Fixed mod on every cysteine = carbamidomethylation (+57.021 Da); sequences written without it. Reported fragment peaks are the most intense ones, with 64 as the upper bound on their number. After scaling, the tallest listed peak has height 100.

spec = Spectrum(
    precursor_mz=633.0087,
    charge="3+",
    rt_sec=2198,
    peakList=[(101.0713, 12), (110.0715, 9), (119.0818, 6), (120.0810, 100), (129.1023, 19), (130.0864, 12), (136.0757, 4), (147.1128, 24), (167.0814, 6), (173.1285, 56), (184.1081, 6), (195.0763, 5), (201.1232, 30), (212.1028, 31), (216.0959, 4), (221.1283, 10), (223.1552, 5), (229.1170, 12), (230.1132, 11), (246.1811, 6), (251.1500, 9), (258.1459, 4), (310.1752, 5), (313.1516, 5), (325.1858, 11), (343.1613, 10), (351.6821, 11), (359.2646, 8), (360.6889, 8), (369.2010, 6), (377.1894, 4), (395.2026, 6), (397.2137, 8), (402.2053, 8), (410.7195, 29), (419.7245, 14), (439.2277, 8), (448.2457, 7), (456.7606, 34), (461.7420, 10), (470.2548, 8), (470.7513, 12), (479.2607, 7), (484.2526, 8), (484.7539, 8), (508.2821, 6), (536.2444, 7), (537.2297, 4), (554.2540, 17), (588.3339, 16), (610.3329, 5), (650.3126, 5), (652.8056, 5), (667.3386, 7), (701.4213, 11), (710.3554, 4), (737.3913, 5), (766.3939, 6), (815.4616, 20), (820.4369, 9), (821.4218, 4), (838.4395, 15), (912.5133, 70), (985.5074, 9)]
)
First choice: KEHITQTFPNINDLVK [secure]
PTMs: none; Calculated monoisotopic mass: 1896.0105 Da; Mass error: -3.3 ppm; Explained intensity: 76%; Observed mass: 1896.004 Da; Residues the ladder does not order: K1-E2, T5-Q6, N12-D13
Ion assignments:
  101.0713 Imm-Q
  110.0715 Imm-H
  120.0810 Imm-F
  129.1023 y1-H2O
  130.0864 y1-NH3
  147.1128 y1
  184.1081 int. PN-CO
  201.1232 int. DL-CO
  212.1028 int. PN
  223.1552 int. HI-CO
  229.1170 int. DL
  230.1132 int. TQ
  246.1811 y2
  251.1500 int. HI
  258.1459 b2
  325.1858 int. PNI
  343.1613 int. IND
  359.2646 y3
  360.6889 b6-NH3²⁺
  369.2010 b6²⁺
  377.1894 b3-H2O
  395.2026 b3
  410.7195 b7-H2O²⁺
  419.7245 b7²⁺
  439.2277 int. PNIN
  448.2457 y8-NH3²⁺
  456.7606 y8²⁺
  484.2526 b8-H2O²⁺
  484.7539 b8-H2O²⁺ iso1
  508.2821 b4
  554.2540 int. PNIND
  588.3339 y5
  667.3386 int. PNINDL
  701.4213 y6
  737.3913 b6
  815.4616 y7
  820.4369 y14²⁺
  821.4218 b7-NH3
  838.4395 b7
  912.5133 y8
  985.5074 b8

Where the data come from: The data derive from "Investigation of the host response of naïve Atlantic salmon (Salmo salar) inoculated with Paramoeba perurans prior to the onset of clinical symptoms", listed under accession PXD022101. Origin (species): Salmo salar. Peptides were generated by digestion with trypsin. Instrument used: Q Exactive. Fragmentation used: HCD.